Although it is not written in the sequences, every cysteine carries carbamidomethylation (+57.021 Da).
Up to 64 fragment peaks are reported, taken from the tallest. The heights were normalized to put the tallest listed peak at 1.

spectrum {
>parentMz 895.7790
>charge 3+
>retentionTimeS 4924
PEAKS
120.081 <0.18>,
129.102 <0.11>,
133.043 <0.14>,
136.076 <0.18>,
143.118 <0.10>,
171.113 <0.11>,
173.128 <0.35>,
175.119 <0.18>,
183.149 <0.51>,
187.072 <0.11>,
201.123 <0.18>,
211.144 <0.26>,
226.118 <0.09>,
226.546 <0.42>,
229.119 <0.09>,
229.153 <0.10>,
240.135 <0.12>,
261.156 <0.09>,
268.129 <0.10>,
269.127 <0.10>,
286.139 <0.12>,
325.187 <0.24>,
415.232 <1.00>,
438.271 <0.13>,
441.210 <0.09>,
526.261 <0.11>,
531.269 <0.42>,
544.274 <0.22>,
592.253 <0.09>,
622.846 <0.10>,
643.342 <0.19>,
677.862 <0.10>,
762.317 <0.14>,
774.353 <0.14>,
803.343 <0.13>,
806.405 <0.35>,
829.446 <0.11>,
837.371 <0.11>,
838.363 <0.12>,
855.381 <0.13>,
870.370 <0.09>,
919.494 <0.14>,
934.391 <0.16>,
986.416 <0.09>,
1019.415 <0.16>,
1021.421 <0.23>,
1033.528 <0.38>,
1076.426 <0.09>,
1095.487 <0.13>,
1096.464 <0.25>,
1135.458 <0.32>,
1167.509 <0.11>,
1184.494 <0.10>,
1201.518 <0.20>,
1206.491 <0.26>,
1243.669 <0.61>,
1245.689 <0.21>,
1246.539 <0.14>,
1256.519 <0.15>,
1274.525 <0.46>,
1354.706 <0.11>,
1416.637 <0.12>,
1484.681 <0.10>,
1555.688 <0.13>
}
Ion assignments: 415.23 = y(4); 1243.67 = y(11); 1033.53 = y(9); 806.41 = y(7); 325.19 = internal PIN; 544.27 = y(5); 1201.52 = b(13); 643.34 = y(6); 136.08 = Y immonium; 919.49 = y(8); 438.27 = internal PINL; 855.38 = b(9); 286.14 = b(3); 838.36 = b(9)-NH3; 837.37 = b(9)-H2O; 526.26 = y(5)-H2O; 129.10 = y(1)-H2O; 1354.71 = y(12)-NH3; 187.07 = b(2); 677.86 = y(12)-NH3^2; 268.13 = b(3)-H2O; 1184.49 = b(13)-NH3; 269.13 = internal PGN; 441.21 = internal PTGNA; 986.42 = b(10); 261.16 = y(2)
Proposed sequence: EGVEPTGNAMGTGIQPINLYVEPGNK, probability 0.99
Calculated mass: 2684.3116 Da
Mass error: +1.3 ppm
Share of listed intensity explained: 42%
Bonds covered: 13 of 25
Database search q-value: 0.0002
Protein: Zn-dependent protease-like protein (Ferpe_1908, H9UEL4)
Position in protein: 315-340
Protein's organism: Fervidobacterium pennivorans
Measured neutral mass: 2684.315 Da
Order not shown by the fragments: E1-G2, E4-A9, G11-G13, I14-Q15, P16-I17, P23-G24, N25-K26

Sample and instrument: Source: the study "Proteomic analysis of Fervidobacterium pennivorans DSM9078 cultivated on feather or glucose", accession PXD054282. The sample originates from Fervidobacterium pennivorans DSM 9078. Conditions of this sample: strain: DSM 9078; genome: CP003260. The protease used was trypsin. Mass spectrometer used: Orbitrap Exploris 480.